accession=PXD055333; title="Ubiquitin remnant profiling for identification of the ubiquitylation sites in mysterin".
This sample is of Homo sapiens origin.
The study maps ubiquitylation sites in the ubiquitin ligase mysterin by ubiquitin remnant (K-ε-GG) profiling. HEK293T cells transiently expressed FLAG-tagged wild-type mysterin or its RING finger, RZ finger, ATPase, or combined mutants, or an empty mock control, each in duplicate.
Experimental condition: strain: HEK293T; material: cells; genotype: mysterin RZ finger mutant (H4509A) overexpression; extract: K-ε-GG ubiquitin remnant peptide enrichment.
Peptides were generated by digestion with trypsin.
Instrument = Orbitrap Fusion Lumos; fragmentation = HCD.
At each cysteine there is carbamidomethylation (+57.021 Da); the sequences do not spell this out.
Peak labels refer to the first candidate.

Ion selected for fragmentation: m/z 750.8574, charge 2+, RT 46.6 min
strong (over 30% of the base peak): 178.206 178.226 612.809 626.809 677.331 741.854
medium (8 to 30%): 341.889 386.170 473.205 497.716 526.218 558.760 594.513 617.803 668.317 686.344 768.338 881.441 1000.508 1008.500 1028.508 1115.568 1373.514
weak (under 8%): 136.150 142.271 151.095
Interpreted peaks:
y(3) +HTE	386.17
y(4) +S	473.21
b(4)	526.22
b(6) +IK(gg)	881.44
b(7) +F	1028.51
b(8) +S	1115.57
b(9) 2+ +H	626.81
b(10) 2+ +T	677.33
y(10)-H2O 2+	686.34
b(9)-H2O 2+	617.80
b(10)-H2O 2+	668.32
precursor-H2O 2+	741.85
Best match: (pyro)-QREEIK(gg)FSHTE, probability 99%
PTMs: cyclisation to pyroglutamate on the N-terminus and a diglycine remnant of ubiquitin on K6
Elemental formula: C64H97N19O23
Error: -0.1 ppm
Share of listed intensity explained: 52%
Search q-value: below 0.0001
From protein: Lysosomal dipeptide transporter MFSD1 (MFSD1, Q9H3U5)
Protein positions: 455-465
Taxon: Homo sapiens